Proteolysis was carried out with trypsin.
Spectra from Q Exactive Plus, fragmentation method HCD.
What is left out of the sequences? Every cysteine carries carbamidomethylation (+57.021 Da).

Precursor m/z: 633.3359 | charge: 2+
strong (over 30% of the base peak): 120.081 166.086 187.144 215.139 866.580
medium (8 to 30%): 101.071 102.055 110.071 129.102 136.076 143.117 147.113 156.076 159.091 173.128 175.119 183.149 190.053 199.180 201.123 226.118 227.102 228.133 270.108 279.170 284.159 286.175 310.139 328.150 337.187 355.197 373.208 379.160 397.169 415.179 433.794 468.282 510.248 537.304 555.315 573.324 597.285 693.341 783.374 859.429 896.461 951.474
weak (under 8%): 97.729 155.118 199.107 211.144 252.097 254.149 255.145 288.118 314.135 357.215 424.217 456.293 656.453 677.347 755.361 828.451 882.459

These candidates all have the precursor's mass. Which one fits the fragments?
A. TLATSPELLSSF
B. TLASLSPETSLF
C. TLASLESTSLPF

B, peptide TLASLSPETSLF.

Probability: 99%
Assignments: 166.086 [y1], 279.170 [y2], 693.341 [y6], 215.139 [b2], 286.175 [b3], 373.208 [b4], 573.324 [b6], 355.197 [b4-H2O], 468.282 [b5-H2O], 555.315 [b6-H2O], 882.459 [b9-H2O], 187.144 [a2], 310.139 [int PET-H2O], 314.135 [int SPE], 328.150 [int PET], 415.179 [int SPET], 102.055 [imm. E], 120.081 [imm. F]